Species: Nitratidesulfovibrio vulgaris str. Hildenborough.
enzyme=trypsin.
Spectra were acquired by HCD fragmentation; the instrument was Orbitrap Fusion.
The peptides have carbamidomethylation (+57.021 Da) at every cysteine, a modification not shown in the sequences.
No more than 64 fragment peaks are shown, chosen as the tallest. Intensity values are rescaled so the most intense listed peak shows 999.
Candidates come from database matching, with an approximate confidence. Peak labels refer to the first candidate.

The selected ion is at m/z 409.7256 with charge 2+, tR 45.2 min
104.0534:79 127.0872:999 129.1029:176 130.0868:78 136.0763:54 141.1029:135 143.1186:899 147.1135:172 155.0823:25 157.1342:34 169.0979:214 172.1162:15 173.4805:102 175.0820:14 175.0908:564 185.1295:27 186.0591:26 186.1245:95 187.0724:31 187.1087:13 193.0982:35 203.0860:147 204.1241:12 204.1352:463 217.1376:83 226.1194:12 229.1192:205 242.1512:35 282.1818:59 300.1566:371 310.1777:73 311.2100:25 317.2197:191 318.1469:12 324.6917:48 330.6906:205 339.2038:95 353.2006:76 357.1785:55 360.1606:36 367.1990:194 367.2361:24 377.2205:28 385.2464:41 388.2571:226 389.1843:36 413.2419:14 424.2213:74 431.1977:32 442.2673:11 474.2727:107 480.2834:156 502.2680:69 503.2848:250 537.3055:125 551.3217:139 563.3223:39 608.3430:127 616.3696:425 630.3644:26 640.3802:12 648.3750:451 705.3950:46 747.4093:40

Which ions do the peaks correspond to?
Imm-M = 104.0534 | y1-H2O = 129.1029 | y1-NH3 = 130.0868 | y1 = 147.1135 | a2 = 175.0908 | y2-H2O = 186.1245 | y2-NH3 = 187.1087 | b2 = 203.0860 | y2 = 204.1352 | ALG internal = 242.1512 | LDA internal = 300.1566 | y3 = 317.2197 | DALG internal = 357.1785 | MLD internal = 360.1606 | y4 = 388.2571 | LDAL internal = 413.2419 | b4 = 431.1977 | y5 = 503.2848 | y6 = 616.3696 | y7 = 747.4093

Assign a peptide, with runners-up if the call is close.
1. AMLDALGK	99%

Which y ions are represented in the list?
y1, y2, y3, y4, y5, y6 and y7.